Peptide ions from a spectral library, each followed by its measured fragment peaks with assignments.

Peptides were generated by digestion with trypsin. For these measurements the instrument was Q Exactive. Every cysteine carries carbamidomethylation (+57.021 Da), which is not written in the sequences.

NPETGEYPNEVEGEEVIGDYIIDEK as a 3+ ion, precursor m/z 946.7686
195.076, 32 "b2-NH3"
201.123, 40 "internal EV-CO"
212.103, 119 "b2"
227.103, 27 "internal PE"
229.119, 68 "internal EV"
241.082, 69 "internal EE-H2O"
244.093, 35 "internal NE"
249.160, 22
258.145, 103 "y2-H2O"
259.093, 66 "internal EE"
276.156, 144 "y2"
286.140, 68 "internal VEG"
288.119, 30 "internal ETG"
298.103, 91 "internal EGE-H2O"
316.114, 122 "internal EGE"
324.120, 51 "b3-NH3"
328.150, 25 "internal PET"
336.119, 134 "internal GDY"
341.146, 229 "b3"
358.161, 30 "internal EVE"
387.172, 39
391.183, 279 "y3"
391.232, 84
395.193, 39
397.172, 26
403.197, 28
409.136, 26
415.183, 58 "internal EVEG"
421.208, 81
425.168, 33 "b4-NH3"
427.147, 32
429.186, 25
440.214, 60 "internal PNEV"
442.193, 49 "b4"
445.158, 57 "internal EGEE"
449.203, 176 "internal IGDY"
473.174, 55
482.189, 20 "b5-NH3"
504.208, 39 "internal EYPN"
504.267, 293 "y4"
514.215, 58 "internal PETGE"
516.229, 24
526.214, 25
534.293, 46
544.228, 38
552.236, 30
562.288, 93
569.258, 77 "internal PNEVE"
610.247, 43 "b6-H2O"
611.231, 49 "b6-NH3"
617.350, 94 "y5"
626.278, 29 "internal PNEVEG"
628.257, 278 "b6"
677.269, 51
678.851, 49
690.272, 20
709.306, 21
713.879, 29
722.884, 508
727.325, 22
735.890, 23
746.300, 35
755.324, 46
763.326, 86 "a7"
773.312, 106 "b7-H2O"
774.297, 154 "b7-NH3"
780.415, 197 "y6"
791.322, 643 "b7"
806.356, 35
866.355, 34
884.363, 87
888.371, 35 "b8"
895.443, 140 "y7"
916.976, 105
918.382, 25
925.982, 420
952.464, 1000 "y8"
1002.417, 183 "b9"
1008.551, 41
1047.422, 34
1065.548, 666 "y9"
1113.447, 35 "b10-H2O"
1114.430, 96 "b10-NH3"
1131.461, 625 "b10"
1164.620, 183 "y10"
1212.505, 42
1213.509, 43 "b11-NH3"
1230.530, 301 "b11"
1287.641, 25
1293.662, 121 "y11"
1342.547, 26 "b12-NH3"
1359.571, 134 "b12"
1404.761, 36
1422.780, 270
1444.752, 30
1479.730, 56 "y13"
1544.571, 23
1607.842, 19
1608.754, 70 "y14"
1674.657, 46
Certainty: firm

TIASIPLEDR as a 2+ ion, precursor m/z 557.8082
101.070, 116
102.055, 29 "immonium E"
104.052, 11
110.071, 95
112.087, 11 "immonium R-NH3"
115.087, 11
116.071, 19
120.081, 86
129.065, 19
129.102, 71
130.086, 18
136.075, 108
143.117, 42
144.780, 11
147.112, 42
156.076, 20
157.108, 10 "y1-H2O"
158.092, 14 "y1-NH3"
159.076, 26 "internal AS"
169.132, 13
173.128, 37 "internal SI-CO"
175.119, 265 "y1"
183.149, 53 "internal IP-CO"
187.144, 1000 "a2"
197.127, 12 "b2-H2O"
199.109, 13
199.179, 36
201.122, 15 "internal SI"
211.143, 40 "internal IP"
215.138, 303 "b2"
221.126, 15
244.164, 12
254.149, 25
273.119, 14 "y2-NH3"
283.236, 50
284.157, 13
286.174, 38 "b3"
290.145, 78 "y2"
315.164, 15 "y5 2+"
337.183, 12
340.187, 28 "internal PLE"
355.196, 87 "b4-H2O"
442.361, 44
455.210, 15 "internal PLED"
493.167, 14
494.635, 10
532.266, 11 "y4"
569.294, 23
612.296, 126 "y5-NH3"
629.323, 483 "y5"
742.404, 31 "y6"
829.441, 175 "y7"
900.476, 518 "y8"
1143.083, 22
Certainty: firm

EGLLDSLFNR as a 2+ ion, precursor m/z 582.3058
102.055, 113 "a1"
103.798, 46
104.053, 94
120.081, 345 "immonium F"
129.102, 69
130.086, 70
132.080, 283
132.472, 59
136.075, 188
141.064, 50
141.101, 60
143.118, 80
147.113, 203
155.117, 65
158.095, 129 "y1-NH3"
169.061, 205 "b2-H2O"
173.127, 66 "internal SL-CO"
175.118, 298 "y1"
183.112, 95 "internal SL-H2O"
187.071, 531 "b2"
199.180, 63
200.139, 565
201.124, 152 "internal SL"
219.113, 81
228.133, 52
229.117, 116 "internal LD"
247.107, 1000
254.151, 67
269.601, 51
272.134, 60 "y2-NH3"
275.102, 165
282.143, 65 "b3-H2O"
297.155, 147
298.139, 56
300.155, 140 "b3"
317.217, 231
376.192, 65 "y6 2+"
402.176, 69
416.283, 153
436.230, 158 "y3"
506.303, 291
549.311, 98 "y4"
597.286, 76 "b6-H2O"
622.342, 94
636.345, 804 "y5"
644.396, 114
697.169, 80
733.350, 117
751.371, 744 "y6"
752.362, 106
759.411, 115
864.449, 484 "y7"
905.199, 104
905.377, 88
934.525, 342
1023.003, 97
Certainty: firm

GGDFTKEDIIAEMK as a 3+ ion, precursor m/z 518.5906
101.108, 23 "immonium K"
102.055, 31 "immonium E"
104.053, 94 "immonium M"
115.051, 282 "b2"
116.071, 41
120.081, 1000 "immonium F"
127.051, 40
129.103, 958 "y1-H2O"
130.087, 216 "y1-NH3"
136.076, 148
147.113, 430 "y1"
149.045, 104
155.082, 33
157.134, 88 "internal IA-CO"
158.093, 83
167.056, 303
169.134, 37
173.056, 35 "internal GD"
173.092, 58 "internal AE-CO"
173.128, 32
175.120, 41
177.103, 25
183.150, 27
185.130, 87 "internal IA"
191.118, 28
201.087, 109 "internal AE"
201.124, 51
214.892, 25
216.986, 26
219.113, 231
221.130, 33
223.064, 27
230.078, 174 "b3"
230.150, 137 "internal TK"
235.107, 201 "internal DF-CO"
239.096, 62
240.136, 37 "internal KE-H2O"
242.320, 24
248.162, 43
258.146, 26 "internal KE"
260.144, 44 "y2-H2O"
263.103, 40 "internal DF"
267.151, 34
278.154, 539 "y2"
281.053, 50
290.150, 335
299.062, 934
314.171, 141 "internal IAE"
344.976, 269
359.029, 106
389.184, 131 "y3-H2O"
407.197, 93 "y3"
415.037, 50
474.217, 88 "internal TKED"
478.234, 508 "y4"
486.248, 33
554.283, 57
590.997, 31
591.320, 216 "y5"
736.315, 44
739.326, 40
740.311, 40
850.357, 249 "b8"
948.469, 111 "y8"
963.424, 75
1233.671, 45
Certainty: firm

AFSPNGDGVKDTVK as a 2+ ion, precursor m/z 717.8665
101.071, 55
120.081, 96 "immonium F"
129.103, 157 "y1-H2O"
130.087, 140 "y1-NH3"
147.113, 272 "y1"
151.358, 35
167.082, 34
185.092, 26
187.128, 38
191.118, 240 "a2"
195.077, 79
200.140, 77
212.104, 145
213.088, 66
215.123, 111
219.113, 147 "b2"
230.114, 128
239.103, 23
241.083, 194
246.182, 87 "y2"
258.110, 104
259.150, 24
276.157, 28
294.147, 23
301.214, 22
306.146, 24 "b3"
310.104, 34
327.132, 71
327.204, 141
330.212, 81
337.116, 39
347.231, 99 "y3"
354.142, 69
355.125, 372
371.241, 63
372.152, 85
389.242, 35
391.247, 52
394.687, 108
394.717, 57
396.866, 33
396.898, 23
423.188, 43
427.230, 157
439.232, 31
440.214, 152
440.289, 28
441.292, 45
443.295, 30
446.264, 82
457.249, 29
462.257, 37 "y4"
467.227, 34
468.213, 46
468.284, 63
479.191, 123
486.203, 55
503.329, 61
505.334, 124
512.274, 37
534.731, 25
556.787, 80 "y11-NH3 2+"
570.335, 28
572.343, 26 "y5-H2O"
573.235, 48
582.258, 29
583.767, 26
590.266, 71
590.353, 119 "y5"
599.810, 24 "y12-H2O 2+"
601.230, 266
614.390, 30
633.704, 32
655.406, 178
657.316, 137
657.410, 189
660.342, 114
700.300, 79
701.420, 137
714.317, 31
731.376, 430
746.445, 155 "y7"
779.483, 59
823.368, 33
828.366, 156
846.405, 1000
918.490, 288 "y9"
927.423, 32
959.486, 98
983.485, 36
1032.535, 149 "y10"
1039.458, 336
1067.444, 284
1067.723, 33
1073.534, 316
1112.577, 43
1129.588, 847 "y11"
1158.430, 37
1216.612, 294 "y12"
1312.622, 364
Certainty: firm

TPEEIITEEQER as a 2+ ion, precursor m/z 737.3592
102.055, 52 "immonium E"
110.072, 13
120.081, 12
129.103, 41
130.086, 15
147.113, 20
171.113, 124 "a2"
175.119, 83 "y1"
186.124, 11
199.108, 196 "b2"
199.181, 46
199.660, 36
201.124, 24
204.134, 33
212.103, 37
215.140, 15 "internal IT"
227.103, 123 "internal PE"
229.119, 35
231.098, 24 "internal TE"
241.082, 15 "internal EE-H2O"
243.134, 12 "internal EI"
259.093, 62 "internal EE"
294.182, 31
304.161, 11 "y2"
310.140, 64 "b3-H2O"
326.171, 10
328.151, 130 "b3"
343.144, 26
356.145, 216 "internal PEE"
372.177, 16 "internal EEI"
397.183, 10
414.181, 18
414.271, 46
429.199, 23 "a4"
432.221, 59 "y3"
439.184, 40 "b4-H2O"
441.235, 39
457.193, 264 "b4"
469.231, 94 "internal PEEI"
485.309, 35
523.243, 14
542.283, 52 "a5"
551.243, 51
552.269, 23 "b5-H2O"
561.263, 130 "y4"
570.278, 91 "b5"
575.790, 12
582.313, 13 "internal PEEII"
655.366, 11
672.295, 13 "y5-H2O"
677.831, 10 "y11-H2O 2+"
690.306, 154 "y5"
697.389, 161
729.396, 14
739.787, 13
747.326, 12
763.313, 17
773.348, 14 "y6-H2O"
774.331, 17 "y6-NH3"
791.354, 723 "y6"
803.370, 53
816.442, 15
818.559, 10
834.358, 34
834.442, 16
886.429, 34 "y7-H2O"
887.418, 18 "y7-NH3"
904.439, 1000 "y7"
1003.485, 23
1017.523, 518 "y8"
1044.491, 24
1101.504, 11
1128.551, 73 "y9-H2O"
1146.565, 494 "y9"
1247.618, 219
1257.586, 75 "y10-H2O"
1275.609, 401 "y10"
1372.657, 54 "y11"
1472.850, 103
Certainty: firm